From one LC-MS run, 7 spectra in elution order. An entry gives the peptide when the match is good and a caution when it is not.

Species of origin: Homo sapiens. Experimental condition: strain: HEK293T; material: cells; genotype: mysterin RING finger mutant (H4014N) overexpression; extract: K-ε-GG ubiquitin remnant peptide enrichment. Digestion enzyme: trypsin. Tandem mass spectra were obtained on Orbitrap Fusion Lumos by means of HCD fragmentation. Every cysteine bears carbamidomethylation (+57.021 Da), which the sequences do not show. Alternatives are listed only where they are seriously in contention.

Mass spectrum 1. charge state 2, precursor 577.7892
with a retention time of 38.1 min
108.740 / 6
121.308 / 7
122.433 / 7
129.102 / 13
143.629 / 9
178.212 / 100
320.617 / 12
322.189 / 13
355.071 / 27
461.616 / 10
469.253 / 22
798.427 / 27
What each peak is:
322.189	y2+ +FR
469.253	y3+ +F
798.427	y5+ +SK(gg)
Candidate sequences:
1. NNQSK(gg)FFR, probability 0.90
Calculated monoisotopic mass: 1153.5629 Da | Precursor mass error: +0.9 ppm | Residues the ladder does not order: N1-Q3, S4-K5, F7-R8

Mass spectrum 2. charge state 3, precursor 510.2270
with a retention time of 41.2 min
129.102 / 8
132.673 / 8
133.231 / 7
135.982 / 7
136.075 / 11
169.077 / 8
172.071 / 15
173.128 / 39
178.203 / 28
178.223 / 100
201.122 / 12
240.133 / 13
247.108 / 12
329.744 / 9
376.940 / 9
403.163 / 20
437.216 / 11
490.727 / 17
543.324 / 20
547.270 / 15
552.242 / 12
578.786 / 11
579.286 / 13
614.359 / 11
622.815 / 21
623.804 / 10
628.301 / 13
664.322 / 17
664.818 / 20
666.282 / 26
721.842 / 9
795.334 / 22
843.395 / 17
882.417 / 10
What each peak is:
437.216	y3+ +FDR
552.242	y4+ +D
666.282	y5+ +N
795.334	y6+ +E
403.163	b3-H2O+
136.075	imm(Y)
Candidate sequences:
1. EYQAK(gg)ENDFDR, probability 0.90
Calculated monoisotopic mass: 1527.6590 Da | Precursor mass error: +0.1 ppm | Residues the ladder does not order: E1-K5, F9-R11

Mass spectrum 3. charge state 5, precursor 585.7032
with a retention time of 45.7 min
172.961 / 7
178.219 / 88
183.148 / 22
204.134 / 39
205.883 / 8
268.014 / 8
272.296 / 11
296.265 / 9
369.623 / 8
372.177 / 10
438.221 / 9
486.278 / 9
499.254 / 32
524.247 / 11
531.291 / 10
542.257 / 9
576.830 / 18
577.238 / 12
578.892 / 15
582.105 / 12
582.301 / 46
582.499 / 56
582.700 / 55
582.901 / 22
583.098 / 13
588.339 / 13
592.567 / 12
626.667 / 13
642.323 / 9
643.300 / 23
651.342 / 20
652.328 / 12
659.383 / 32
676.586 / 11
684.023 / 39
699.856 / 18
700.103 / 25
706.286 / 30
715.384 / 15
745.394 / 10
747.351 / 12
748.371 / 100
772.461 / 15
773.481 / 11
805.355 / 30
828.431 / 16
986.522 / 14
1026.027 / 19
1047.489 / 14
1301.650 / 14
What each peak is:
204.134	y2+ +GK
577.238	y5+ +EED
706.286	y6+ +E
805.355	y7+ +V
1047.489	y8+ +K(gg)
524.247	y8++
643.300	y10++ +TH
699.856	y11++ +I
748.371	y12++ +P
499.254	y12+++
684.023	y17+++
747.351	b7+
438.221	b8++ +K
1301.650	b12+
651.342	b12++
715.384	b13++ +K
626.667	b17+++
642.323	b12-H2O++
582.105	p-H2O^5
582.301	p-NH3^5
582.499	p-NH3^5 13C
582.700	p-NH3^5 13C2
582.901	p-NH3^5 13C3
Candidate sequences:
1. KSDLDTSKPLSEKPITHK(gg)VEEEDGK, probability 0.90
Calculated monoisotopic mass: 2923.4775 Da | Precursor mass error: +0.7 ppm | Residues the ladder does not order: K1-S7, P9-E12, T16-H17, E21-D23, G24-K25

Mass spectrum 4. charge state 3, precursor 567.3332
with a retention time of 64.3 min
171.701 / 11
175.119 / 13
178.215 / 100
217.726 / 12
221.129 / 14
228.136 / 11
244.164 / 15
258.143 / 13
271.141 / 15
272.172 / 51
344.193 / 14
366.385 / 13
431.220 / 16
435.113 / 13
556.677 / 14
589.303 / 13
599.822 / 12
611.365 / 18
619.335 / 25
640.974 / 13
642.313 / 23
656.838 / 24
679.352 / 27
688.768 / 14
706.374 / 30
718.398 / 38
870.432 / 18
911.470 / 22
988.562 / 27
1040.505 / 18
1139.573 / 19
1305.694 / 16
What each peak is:
175.119	y1+ +R
679.352	y6+
988.562	y9+ +PIV
258.143	b3+ +GVT
Candidate sequences:
1. GVTIVK(gg)PIVYGNVAR, probability 0.90
Calculated monoisotopic mass: 1698.9781 Da | Precursor mass error: -0.2 ppm | Residues the ladder does not order: G1-T3, I4-K6, P7-V9, Y10-A14

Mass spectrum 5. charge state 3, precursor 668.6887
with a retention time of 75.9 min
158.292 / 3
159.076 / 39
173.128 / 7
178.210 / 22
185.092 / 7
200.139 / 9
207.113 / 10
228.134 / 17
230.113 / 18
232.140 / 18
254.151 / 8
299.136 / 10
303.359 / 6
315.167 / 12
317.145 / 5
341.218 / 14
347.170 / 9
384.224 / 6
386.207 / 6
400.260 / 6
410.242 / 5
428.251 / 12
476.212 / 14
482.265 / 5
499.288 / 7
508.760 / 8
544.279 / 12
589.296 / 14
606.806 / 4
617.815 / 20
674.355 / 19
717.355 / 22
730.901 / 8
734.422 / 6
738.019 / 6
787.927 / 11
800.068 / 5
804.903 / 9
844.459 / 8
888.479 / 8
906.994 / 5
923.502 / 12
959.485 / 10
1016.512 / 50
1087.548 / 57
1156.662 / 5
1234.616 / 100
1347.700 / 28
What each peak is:
730.901	y11++
787.927	y12++ +N
844.459	y13++ +L
317.145	b4+
544.279	b6+ +LN
299.136	b4-H2O+
Candidate sequences:
1. TASGLNKSQILEMNQKK(gg), probability 0.25
2. TASGLNK(gg)SQILEMNQKK, probability 0.20
3. TASGLNKSQILEMNQK(gg)K, probability 0.10
Same sequence; the site is what is uncertain.

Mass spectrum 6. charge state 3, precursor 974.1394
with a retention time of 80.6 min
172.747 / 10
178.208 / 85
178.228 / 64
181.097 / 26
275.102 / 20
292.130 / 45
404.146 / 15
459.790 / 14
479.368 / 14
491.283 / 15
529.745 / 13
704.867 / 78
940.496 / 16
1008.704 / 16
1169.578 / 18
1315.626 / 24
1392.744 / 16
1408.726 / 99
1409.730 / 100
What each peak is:
1408.726	y12+
704.867	y12++
940.496	y16++
292.130	b2+ +YQ
275.102	b2-NH3+
404.146	b3-NH3+
1409.730	y12+ 13C
Candidate sequences:
1. YQEYTNELQETLPQKMFTASSGIK(gg), probability 0.40
2. YQEYTNELQETLPQK(gg)MFTASSGIK, probability 0.20
Same sequence; the site is what is uncertain.

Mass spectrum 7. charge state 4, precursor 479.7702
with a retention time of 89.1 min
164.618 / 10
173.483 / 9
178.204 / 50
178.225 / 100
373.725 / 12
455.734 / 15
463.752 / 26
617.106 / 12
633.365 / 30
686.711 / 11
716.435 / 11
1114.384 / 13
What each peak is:
633.365	y5+
373.725	y6++ +I
463.752	b6++
Candidate sequences:
1. RK(gg)HNYLPFIMELLK, probability 0.60